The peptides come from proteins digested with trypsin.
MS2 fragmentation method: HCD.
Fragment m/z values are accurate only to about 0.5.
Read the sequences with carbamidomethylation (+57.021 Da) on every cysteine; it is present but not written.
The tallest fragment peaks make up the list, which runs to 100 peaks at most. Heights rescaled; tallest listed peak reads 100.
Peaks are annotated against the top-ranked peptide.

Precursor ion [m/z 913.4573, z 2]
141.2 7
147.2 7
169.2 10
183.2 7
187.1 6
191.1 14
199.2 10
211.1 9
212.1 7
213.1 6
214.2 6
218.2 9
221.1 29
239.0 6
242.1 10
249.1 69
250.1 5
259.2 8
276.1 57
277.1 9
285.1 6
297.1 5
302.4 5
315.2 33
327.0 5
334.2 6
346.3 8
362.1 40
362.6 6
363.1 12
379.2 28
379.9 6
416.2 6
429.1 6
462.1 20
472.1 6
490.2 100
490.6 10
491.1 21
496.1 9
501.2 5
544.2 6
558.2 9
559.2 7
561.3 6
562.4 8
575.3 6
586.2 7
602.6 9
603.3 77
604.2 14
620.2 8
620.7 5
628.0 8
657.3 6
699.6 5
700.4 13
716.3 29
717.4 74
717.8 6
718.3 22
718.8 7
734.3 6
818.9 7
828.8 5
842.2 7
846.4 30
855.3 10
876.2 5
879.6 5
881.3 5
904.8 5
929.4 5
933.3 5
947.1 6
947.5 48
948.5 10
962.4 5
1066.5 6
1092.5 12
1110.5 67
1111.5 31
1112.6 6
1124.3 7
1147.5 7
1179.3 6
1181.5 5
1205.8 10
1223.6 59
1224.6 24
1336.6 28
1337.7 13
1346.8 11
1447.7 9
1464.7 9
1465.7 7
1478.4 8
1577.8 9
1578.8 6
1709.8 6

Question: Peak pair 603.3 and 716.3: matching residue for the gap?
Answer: The gap is 113.0, which matches leucine or isoleucine (L/I), residue mass 113.1.

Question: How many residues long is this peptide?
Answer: 16 amino acid residues.

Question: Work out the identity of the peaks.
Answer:
  276.1 y2 +TR
  620.2 y6
  717.4 y7 +P
  846.4 y8 +E
  947.5 y9 +T
  1110.5 y10 +Y
  1223.6 y11 +L
  1336.6 y12 +L
  1464.7 y13 +Q
  1577.8 y14 +L
  249.1 b2 +(-17.03)-QH
  362.1 b3 +L
  490.2 b4 +Q
  603.3 b5 +L
  716.3 b6 +L
  879.6 b7 +Y
  700.4 y7-NH3
  929.4 y9-H2O
  1447.7 y13-NH3
  586.2 b5-NH3
  962.4 b8-H2O
  221.1 a2
  334.2 a3
  575.3 a5
  1092.5 b9-NH3 or y10-H2O
  604.2 b5 M+1
  948.5 y9 M+1
  1111.5 y10 M+1
  1224.6 y11 M+1
  1337.7 y12 M+1
  1465.7 y13 M+1
  1578.8 y14 M+1

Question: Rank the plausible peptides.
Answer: (-17.03)-QHLQLLYTEPGATDTR - confident

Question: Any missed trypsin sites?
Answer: The peptide contains none.

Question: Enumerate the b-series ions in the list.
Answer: b2, b3, b4, b5, b6 and b7.